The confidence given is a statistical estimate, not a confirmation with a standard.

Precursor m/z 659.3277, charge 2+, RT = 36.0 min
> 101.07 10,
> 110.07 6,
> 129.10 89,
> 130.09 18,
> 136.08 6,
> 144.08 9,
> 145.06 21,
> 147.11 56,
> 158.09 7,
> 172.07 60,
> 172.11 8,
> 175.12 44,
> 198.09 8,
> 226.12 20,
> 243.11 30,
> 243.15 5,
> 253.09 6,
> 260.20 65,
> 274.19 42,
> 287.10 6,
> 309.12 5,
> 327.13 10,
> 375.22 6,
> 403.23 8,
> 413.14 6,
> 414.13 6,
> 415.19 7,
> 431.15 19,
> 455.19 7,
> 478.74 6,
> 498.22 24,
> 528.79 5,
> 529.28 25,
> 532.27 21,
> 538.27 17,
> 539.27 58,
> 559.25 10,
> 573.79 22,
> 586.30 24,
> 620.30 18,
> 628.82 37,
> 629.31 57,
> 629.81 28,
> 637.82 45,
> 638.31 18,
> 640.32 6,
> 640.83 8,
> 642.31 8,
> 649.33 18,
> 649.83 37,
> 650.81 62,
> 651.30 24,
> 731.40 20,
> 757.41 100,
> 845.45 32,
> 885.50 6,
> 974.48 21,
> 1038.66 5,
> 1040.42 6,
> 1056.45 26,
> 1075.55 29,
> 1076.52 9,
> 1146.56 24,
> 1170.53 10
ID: (+43.01)-QATENAKEEVR (99%)
Calculated mass: 1316.6321 Da
Intensity explained: 33%
Bonds covered: 9 of 10
Protein match: Elongation factor 1-gamma (EEF1G, P26641)
Protein positions: 126-136
Species: Homo sapiens
Observed mass: 1316.641 Da
Residues whose order the peaks leave open: A6-K7
Explained peaks:
immonium Q: 101.07
a1: 144.08
y1-NH3: 158.09
b1: 172.07
y1: 175.12
b2: 243.11
y2: 274.19
b3-NH3: 327.13
y3: 403.23
b4-H2O: 455.19
y8-H2O²⁺: 478.74
y4: 532.27
y9²⁺: 538.27
y10²⁺: 573.79
precursor-NH3²⁺: 650.81
y6: 731.40
y7: 845.45
y8: 974.48
y9: 1075.55
y10: 1146.56

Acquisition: The origin of the sample is Homo sapiens. Conditions of this sample: material: cell line; strain: TYKNU. Proteolytic enzyme: trypsin. Fragmentation was carried out by HCD.